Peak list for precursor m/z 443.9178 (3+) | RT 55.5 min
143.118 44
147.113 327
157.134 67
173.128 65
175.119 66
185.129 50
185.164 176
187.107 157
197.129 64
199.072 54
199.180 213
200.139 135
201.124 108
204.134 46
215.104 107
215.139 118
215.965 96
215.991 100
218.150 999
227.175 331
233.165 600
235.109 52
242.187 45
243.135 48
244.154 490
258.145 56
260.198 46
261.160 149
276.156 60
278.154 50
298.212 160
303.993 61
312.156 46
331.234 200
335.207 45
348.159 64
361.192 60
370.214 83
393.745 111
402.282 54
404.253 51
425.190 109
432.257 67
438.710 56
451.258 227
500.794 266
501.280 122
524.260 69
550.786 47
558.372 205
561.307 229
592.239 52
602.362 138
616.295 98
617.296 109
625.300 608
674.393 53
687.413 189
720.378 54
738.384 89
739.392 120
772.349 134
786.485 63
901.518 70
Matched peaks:
m/z 147.113: y1
m/z 500.794: y9++
m/z 451.258: y8++
m/z 558.372: y5
m/z 687.413: y6
m/z 393.745: y7++
m/z 901.518: y8
m/z 786.485: y7
m/z 402.282: y3
m/z 199.072: b2-H2O
m/z 312.156: b3-H2O
m/z 335.207: y6-H2O++
Assignment: ESIVDVEGVVRK
ID confidence: 99%
Not ruled out: -
Theoretical neutral mass: 1328.7300 Da | Precursor mass error: +1.2 ppm | Explained intensity: 18% | Backbone bonds with an ion: 7 of 11 | Protein match: Aspartate--tRNA ligase, cytoplasmic (DARS1, Q3SYZ4) | Protein positions: 111-122 | Precursor neutral mass: 1328.732 Da | Stretches of unproven order: E1-I3, G8-V9, V10-R11

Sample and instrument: The sample comes from Bos taurus. Sample conditions: material: testes parenchyma. Digested with trypsin. Instrument = Q Exactive; fragmentation = HCD.